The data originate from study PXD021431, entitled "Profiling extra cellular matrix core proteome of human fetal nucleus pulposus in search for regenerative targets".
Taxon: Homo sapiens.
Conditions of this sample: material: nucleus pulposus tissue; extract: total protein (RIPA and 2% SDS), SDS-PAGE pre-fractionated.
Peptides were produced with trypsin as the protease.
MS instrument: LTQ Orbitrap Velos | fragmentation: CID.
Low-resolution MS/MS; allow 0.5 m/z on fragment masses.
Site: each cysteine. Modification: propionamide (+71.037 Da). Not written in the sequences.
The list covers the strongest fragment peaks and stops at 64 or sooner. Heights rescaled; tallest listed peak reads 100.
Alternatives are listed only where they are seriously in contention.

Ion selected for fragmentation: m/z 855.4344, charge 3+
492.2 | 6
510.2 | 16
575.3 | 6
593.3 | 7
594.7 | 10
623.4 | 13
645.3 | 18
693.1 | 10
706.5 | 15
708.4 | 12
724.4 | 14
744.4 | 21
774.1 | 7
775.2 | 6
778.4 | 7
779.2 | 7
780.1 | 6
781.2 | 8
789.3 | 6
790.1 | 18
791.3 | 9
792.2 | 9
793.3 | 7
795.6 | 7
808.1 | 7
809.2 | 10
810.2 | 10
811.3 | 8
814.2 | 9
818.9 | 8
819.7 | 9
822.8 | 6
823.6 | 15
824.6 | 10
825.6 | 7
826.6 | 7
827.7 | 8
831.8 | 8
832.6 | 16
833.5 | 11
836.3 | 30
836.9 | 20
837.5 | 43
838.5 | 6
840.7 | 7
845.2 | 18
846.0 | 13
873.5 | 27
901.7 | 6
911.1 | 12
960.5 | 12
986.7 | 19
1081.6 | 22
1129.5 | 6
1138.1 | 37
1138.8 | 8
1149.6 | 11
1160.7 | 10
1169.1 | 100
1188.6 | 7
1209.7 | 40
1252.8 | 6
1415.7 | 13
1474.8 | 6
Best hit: NIPTVNE[Methyl]NLENYYLEVNQLE[Methyl]K, doubtful, 25% or NIPTVNENLE[Methyl]NYYLEVNQLE[Methyl]K, doubtful, 10% or another sequence or form, leaning, 65%
Localization is not certain.
Observed mass: 2563.281 Da
Marked peaks under the best match:
- y5, 645.3
- y6, 744.4
- y7, 873.5
- y8, 986.7
- y9, 1149.6
- y9++, 575.3
- y12++, 778.4
- y19++, 1169.1
- b12, 1415.7
- b12++, 708.4
- b13++, 790.1
- b15++, 911.1
- b16++, 960.5
- b18++, 1081.6
- b19++, 1138.1
- b20++, 1209.7
- b14-H2O++, 837.5